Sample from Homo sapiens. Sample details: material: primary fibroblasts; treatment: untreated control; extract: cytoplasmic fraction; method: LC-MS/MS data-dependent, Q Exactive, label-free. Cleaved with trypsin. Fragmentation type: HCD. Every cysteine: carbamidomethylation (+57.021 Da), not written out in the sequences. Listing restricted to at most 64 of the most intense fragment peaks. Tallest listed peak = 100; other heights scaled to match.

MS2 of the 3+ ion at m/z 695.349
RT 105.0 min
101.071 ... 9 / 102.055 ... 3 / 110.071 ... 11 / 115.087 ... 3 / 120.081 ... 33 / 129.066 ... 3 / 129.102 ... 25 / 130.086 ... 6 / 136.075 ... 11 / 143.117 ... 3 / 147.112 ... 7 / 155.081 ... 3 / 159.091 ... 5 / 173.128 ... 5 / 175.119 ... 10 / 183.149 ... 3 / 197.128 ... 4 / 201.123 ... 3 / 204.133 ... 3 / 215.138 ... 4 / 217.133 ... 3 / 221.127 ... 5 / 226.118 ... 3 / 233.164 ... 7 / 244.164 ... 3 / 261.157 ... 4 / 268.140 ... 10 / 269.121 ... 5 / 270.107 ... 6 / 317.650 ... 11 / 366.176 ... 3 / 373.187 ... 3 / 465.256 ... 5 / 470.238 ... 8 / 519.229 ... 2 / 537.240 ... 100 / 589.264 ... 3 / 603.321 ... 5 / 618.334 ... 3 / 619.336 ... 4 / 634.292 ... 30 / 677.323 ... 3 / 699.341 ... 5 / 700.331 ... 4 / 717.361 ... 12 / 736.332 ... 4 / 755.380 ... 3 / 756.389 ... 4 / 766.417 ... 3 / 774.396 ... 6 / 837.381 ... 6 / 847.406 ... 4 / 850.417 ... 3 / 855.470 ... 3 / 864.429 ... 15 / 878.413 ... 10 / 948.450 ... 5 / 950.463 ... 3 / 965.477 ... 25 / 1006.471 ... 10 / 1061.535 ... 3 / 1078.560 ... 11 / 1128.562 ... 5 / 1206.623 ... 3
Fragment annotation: 147.11 = y1, 261.16 = y2, 603.32 = y5, 717.36 = y6, 864.43 = y7, 965.48 = y8, 1078.56 = y9, 1206.62 = y10, 774.40 = y13^2, 268.14 = b2, 537.24 = b5, 269.12 = b5^2, 634.29 = b6, 317.65 = b6^2, 366.18 = b7^2, 878.41 = b8, 1006.47 = b9, 129.10 = y1-H2O, 130.09 = y1-NH3, 700.33 = y6-NH3, 847.41 = y7-NH3, 948.45 = y8-NH3, 1061.54 = y9-NH3, 519.23 = b5-H2O, 850.42 = a8, 155.08 = int(PG), 197.13 = int(IT-H2O), 215.14 = int(IT), 270.11 = int(PGD), 373.19 = int(PFQ), 470.24 = int(PPFQ), 101.07 = imm Q, 102.06 = imm E, 120.08 = imm F
Interpretation: [Gln->pyro-Glu]-QRPGDPPFQITFNGRENK - very high
Modified residues: cyclisation to pyroglutamate on the N-terminus
Molecular formula: C92H138N28O28
Calculated monoisotopic mass: 2083.0235 Da
Intensity explained: 75%
Cleavages seen: 12 of 17
Protein: Prolyl endopeptidase FAP (FAP, Q12884)
Protein positions: 174-191
Protein's organism: Homo sapiens
Residues whose order the peaks leave open: Q1-R2, P3-D5, G14-E16